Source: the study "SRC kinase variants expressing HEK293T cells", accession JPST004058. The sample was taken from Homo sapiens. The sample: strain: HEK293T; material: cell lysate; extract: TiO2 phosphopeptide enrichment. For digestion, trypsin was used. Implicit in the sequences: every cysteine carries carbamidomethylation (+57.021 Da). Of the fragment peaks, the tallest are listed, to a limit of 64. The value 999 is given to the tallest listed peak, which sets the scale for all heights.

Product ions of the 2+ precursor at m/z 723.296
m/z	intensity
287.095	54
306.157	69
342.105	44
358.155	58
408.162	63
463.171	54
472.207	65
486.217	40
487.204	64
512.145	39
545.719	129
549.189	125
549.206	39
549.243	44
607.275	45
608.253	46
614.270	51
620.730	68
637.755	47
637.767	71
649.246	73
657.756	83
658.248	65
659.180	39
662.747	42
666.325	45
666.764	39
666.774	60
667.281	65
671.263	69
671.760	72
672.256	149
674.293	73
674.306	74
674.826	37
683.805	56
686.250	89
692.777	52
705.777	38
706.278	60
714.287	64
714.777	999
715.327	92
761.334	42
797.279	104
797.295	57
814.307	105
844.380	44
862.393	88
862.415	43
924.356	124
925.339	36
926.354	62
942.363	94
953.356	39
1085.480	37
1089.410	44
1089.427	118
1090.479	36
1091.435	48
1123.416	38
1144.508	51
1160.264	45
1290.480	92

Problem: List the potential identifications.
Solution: NGNAFQQHY(+79.97)MR - 99%

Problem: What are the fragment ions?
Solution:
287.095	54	none
306.157	69	y2
342.105	44	none
358.155	58	none
408.162	63	none
463.171	54	y6-NH3++
472.207	65	none
486.217	40	b5-H2O
487.204	64	none
512.145	39	none
545.719	129	none
549.189	125	y3
549.206	39	none
549.243	44	none
607.275	45	none
608.253	46	none
614.270	51	b6-H2O
620.730	68	none
637.755	47	y9++
637.767	71	none
649.246	73	none
657.756	83	y10-NH3++
658.248	65	none
659.180	39	none
662.747	42	none
666.325	45	none
666.764	39	none
666.774	60	none
667.281	65	none
671.263	69	none
671.760	72	none
672.256	149	none
674.293	73	none
674.306	74	p-H3PO4++
674.826	37	none
683.805	56	none
686.250	89	y4
692.777	52	none
705.777	38	none
706.278	60	none
714.287	64	p-H2O++
714.777	999	p-NH3++
715.327	92	none
761.334	42	none
797.279	104	y5-NH3
797.295	57	none
814.307	105	y5
844.380	44	none
862.393	88	none
862.415	43	none
924.356	124	none
925.339	36	y6-NH3
926.354	62	none
942.363	94	y6
953.356	39	none
1085.480	37	none
1089.410	44	none
1089.427	118	y7
1090.479	36	none
1091.435	48	none
1123.416	38	b9-NH3
1144.508	51	none
1160.264	45	none
1290.480	92	none

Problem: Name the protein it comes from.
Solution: Pogo transposable element with ZNF domain (POGZ, Q7Z3K3), residues 630 to 640.

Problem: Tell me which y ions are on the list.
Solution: y2, y3, y4, y5, y6, y7 and y9.

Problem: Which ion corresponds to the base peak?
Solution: m/z 714.777 is labelled p-NH3++, which refers to the whole peptide after loss of ammonia.

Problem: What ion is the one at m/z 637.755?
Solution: Ion y9++ is the peak at m/z 637.755: the last 9 residues (NAFQQHYMR), charge 2+.